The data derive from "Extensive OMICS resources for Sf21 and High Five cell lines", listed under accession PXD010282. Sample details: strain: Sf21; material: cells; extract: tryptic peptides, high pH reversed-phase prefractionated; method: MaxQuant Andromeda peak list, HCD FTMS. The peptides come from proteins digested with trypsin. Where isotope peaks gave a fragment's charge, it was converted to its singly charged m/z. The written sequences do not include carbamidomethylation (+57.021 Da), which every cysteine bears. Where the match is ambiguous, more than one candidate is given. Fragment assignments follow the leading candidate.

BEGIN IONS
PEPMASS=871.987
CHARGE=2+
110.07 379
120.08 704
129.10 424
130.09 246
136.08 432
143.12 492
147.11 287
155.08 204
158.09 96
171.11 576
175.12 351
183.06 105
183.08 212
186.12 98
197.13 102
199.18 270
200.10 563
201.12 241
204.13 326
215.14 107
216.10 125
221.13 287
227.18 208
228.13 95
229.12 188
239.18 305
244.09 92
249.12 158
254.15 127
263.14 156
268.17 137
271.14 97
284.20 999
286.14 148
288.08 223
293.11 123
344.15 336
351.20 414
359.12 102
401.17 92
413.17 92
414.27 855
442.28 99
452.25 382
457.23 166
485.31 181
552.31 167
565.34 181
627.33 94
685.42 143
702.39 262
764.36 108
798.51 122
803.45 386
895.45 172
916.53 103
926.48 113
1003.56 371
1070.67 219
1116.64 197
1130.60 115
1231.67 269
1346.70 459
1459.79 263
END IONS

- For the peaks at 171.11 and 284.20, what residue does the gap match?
  A residue mass of 113.08, that of leucine or isoleucine (L/I), matches the observed gap of 113.09.

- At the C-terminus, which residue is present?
  The residue is lysine (K).

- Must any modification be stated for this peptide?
  None.

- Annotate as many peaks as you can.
  147.11: y1; 204.13: y2; 351.20: y3; 452.25: y4; 565.34: y5; 702.39: y6; 803.45: y7; 916.53: y8; 1003.56: y9; 1116.64: y10; 1231.67: y11; 1346.70: y12; 1459.79: y13; 171.11: b2; 284.20: b3; 627.33: b6; 129.10: y1-H2O; 130.09: y1-NH3; 186.12: y2-H2O; 143.12: a2; 197.13: internal-IT-H2O; 199.18: internal-LI-CO; 201.12: internal-IS; 215.14: internal-IT; 221.13: internal-TF-CO; 227.18: internal-LI; 229.12: internal-LD; 249.12: internal-TF; 344.15: internal-LDD; 457.23: internal-ILDD; 110.07: immonium H; 120.08: immonium F

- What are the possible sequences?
  GLILDDISITHLTFGK
Est. probability: 99%

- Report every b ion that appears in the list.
  b2, b3 and b6.

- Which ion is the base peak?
  m/z 284.20 is labelled b3, which refers to the first 3 residues (GLI), charge 1+.

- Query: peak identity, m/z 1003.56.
  The signal at m/z 1003.56 is annotated y9: the last 9 residues (SITHLTFGK), charge 1+.

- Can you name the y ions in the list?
  y1, y2, y3, y4, y5, y6, y7, y8, y9, y10, y11, y12 and y13.